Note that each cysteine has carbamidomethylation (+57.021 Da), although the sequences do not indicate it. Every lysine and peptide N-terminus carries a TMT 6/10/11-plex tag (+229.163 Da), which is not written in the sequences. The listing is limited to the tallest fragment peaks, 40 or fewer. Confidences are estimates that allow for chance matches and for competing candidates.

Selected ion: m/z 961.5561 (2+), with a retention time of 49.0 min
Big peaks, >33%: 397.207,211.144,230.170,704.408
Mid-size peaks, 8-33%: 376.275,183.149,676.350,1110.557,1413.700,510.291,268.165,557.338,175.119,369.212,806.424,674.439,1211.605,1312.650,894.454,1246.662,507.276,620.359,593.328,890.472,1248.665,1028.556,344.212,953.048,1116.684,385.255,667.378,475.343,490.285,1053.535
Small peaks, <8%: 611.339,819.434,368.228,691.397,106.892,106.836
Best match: NYLADLTLDQAVK - almost certain
Mods: only the fixed ones; Theoretical neutral mass: 1921.0926 Da; Share of listed intensity explained: 26%; Bonds covered: 8 of 12; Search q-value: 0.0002; Taxon: Oceanidesulfovibrio marinus; Neutral mass: 1921.098 Da; Stretches of unproven order: L6-D9, Q10-A11
Fragment assignments: 230.170 -> whole tag, 344.212 -> b1, 376.275 -> y1, 475.343 -> y2, 507.276 -> b2, 620.359 -> b3, 674.439 -> y4, 691.397 -> b4, 806.424 -> b5, 953.048 -> prec-NH3++, 1116.684 -> y8, 1248.665 -> b9

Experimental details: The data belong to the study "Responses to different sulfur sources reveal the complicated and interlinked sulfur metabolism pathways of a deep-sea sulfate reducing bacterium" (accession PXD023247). The sample was obtained from Oceanidesulfovibrio marinus. Conditions of this sample: run type: fraction series; strain: CS1; material: cells. Digested with trypsin. Fragmentation by HCD; spectra measured on Q Exactive Plus.